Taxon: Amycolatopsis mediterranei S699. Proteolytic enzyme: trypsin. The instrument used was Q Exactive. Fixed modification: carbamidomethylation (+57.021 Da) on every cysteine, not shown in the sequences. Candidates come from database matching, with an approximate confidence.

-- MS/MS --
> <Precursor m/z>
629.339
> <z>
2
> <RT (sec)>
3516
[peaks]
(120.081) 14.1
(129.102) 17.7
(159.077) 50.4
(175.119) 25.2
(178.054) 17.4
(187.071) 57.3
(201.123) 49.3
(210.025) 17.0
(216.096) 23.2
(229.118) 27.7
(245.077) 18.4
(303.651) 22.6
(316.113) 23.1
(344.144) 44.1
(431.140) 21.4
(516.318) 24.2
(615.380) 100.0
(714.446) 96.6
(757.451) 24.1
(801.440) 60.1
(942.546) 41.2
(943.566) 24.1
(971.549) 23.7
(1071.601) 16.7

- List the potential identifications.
  DAEDLVVEVLR (firm, 99%)

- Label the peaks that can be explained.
  a2 159.077, y1 175.119, b2 187.071, int DL-CO 201.123, int DL 229.118, int ED 245.077, b3 316.113, b4 431.140, y4 516.318, y5 615.380, y6 714.446, y9 1071.601